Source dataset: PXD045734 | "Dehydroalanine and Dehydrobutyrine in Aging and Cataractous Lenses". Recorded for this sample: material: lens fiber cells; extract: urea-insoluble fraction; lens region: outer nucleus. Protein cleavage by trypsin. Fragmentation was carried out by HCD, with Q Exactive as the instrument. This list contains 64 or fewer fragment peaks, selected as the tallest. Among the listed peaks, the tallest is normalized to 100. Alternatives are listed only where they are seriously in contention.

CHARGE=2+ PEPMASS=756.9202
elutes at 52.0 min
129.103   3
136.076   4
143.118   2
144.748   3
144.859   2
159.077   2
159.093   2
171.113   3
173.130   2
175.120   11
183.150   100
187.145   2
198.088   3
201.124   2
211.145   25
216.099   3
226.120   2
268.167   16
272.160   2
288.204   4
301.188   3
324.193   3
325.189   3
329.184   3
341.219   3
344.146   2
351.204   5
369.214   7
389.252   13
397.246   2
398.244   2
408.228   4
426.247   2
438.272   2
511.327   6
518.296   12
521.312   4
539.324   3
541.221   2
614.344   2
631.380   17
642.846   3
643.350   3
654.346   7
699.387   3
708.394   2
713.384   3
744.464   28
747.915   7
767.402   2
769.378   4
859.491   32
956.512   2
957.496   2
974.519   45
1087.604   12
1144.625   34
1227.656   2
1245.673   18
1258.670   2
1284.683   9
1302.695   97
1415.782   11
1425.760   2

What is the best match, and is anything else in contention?
PIGTGLDDILETIR, 0.99

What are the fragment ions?
143.12 is IG-CO internal, 159.08 is GT internal, 171.11 is IG internal, 175.12 is y(1), 183.15 is a(2), 198.09 is GTG-H2O internal, 211.15 is b(2), 216.10 is GTG internal, 268.17 is b(3), 272.16 is IGT internal, 288.20 is y(2), 329.18 is IGTG internal, 341.22 is a(4), 344.15 is LDD internal, 351.20 is b(4)-H2O, 369.21 is b(4), 389.25 is y(3), 408.23 is b(5)-H2O, 511.33 is a(6), 518.30 is y(4), 521.31 is b(6)-H2O, 539.32 is b(6), 631.38 is y(5), 642.85 is y(12)-H2O^2, 643.35 is y(12)-H2O^2 isotope, 654.35 is b(7), 699.39 is y(13)-H2O^2, 708.39 is y(13)^2, 744.46 is y(6), 747.92 is p-H2O^2, 769.38 is b(8), 859.49 is y(7), 956.51 is y(8)-H2O, 957.50 is y(8)-NH3, 974.52 is y(8), 1087.60 is y(9), 1144.63 is y(10), 1227.66 is y(11)-H2O, 1245.67 is y(11), 1284.68 is y(12)-H2O, 1302.70 is y(12), 1415.78 is y(13)

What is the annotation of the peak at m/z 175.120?
mz=175.120; ion=y(1); description=the last residue (R), charge 1+